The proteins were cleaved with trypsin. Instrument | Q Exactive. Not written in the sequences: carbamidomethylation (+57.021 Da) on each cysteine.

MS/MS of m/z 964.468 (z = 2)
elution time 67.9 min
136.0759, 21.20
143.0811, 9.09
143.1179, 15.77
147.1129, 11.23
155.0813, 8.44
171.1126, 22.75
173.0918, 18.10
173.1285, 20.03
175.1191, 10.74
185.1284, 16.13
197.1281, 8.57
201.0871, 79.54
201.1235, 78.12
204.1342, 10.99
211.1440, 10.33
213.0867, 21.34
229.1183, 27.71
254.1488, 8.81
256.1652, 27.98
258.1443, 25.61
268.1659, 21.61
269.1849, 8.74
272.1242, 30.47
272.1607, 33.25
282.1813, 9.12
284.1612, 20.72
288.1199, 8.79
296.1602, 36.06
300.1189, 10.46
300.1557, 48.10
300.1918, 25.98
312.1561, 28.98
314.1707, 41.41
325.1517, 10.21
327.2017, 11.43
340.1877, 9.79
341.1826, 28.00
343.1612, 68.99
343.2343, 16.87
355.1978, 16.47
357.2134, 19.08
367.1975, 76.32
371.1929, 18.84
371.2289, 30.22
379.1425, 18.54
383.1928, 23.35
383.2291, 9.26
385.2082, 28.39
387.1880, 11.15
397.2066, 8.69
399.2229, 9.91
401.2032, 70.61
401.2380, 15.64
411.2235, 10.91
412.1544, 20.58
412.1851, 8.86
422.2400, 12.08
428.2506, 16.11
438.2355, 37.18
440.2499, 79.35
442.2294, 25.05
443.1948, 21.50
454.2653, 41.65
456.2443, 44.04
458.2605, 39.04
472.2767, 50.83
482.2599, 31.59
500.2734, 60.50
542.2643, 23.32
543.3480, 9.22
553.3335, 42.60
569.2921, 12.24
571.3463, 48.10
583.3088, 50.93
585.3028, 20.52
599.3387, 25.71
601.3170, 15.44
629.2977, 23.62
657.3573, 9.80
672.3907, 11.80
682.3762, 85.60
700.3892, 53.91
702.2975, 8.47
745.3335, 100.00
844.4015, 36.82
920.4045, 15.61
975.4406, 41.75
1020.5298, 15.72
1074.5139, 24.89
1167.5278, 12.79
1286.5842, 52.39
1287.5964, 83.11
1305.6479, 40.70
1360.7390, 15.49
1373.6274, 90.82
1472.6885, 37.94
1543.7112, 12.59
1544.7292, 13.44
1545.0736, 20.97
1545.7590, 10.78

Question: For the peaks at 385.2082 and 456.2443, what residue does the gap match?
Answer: Measured gap 71.0361 versus residue mass 71.0371: a match to alanine (A).

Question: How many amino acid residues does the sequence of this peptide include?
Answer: 18 residues long.

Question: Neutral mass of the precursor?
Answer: The neutral mass is 1926.921 Da, from (m/z − 1.00728) × 2.

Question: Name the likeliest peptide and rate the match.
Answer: EAIAAVSPDVMVCFAYGK
ID confidence: 99%
Close rivals: none found

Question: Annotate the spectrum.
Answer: {"y1": 147.1129, "y2": 204.1342, "y3": 367.1975, "y4": 438.2355, "y5": 585.3028, "y6": 745.3335, "y7": 844.4015, "y8": 975.4406, "y9": 1074.5139, "y11": 1286.5842, "y12": 1373.6274, "y13": 1472.6885, "b2": 201.0871, "b3": 314.1707, "b4": 385.2082, "b5": 456.2443, "b3-H2O": 296.1602, "a2": 173.0918, "a4": 357.2134, "a5": 428.2506, "int. AIA": 256.1652, "int. AVS": 258.1443, "int. VSP": 284.1612, "int. SPD": 300.1189, "int. PDV": 312.1561, "int. AIAA": 327.2017, "int. AVSP": 355.1978, "int. CFA": 379.1425, "int. PDVM": 443.1948, "int. PDVMV": 542.2643, "int. PDVMVC": 702.2975, "imm. Y": 136.0759}

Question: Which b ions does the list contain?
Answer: b2, b3, b4 and b5.

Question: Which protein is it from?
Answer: Methionyl-tRNA formyltransferase (fmt, A0AAE6IT65, Treponema phagedenis), residues 79 to 96.

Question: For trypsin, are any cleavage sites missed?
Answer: No missed sites.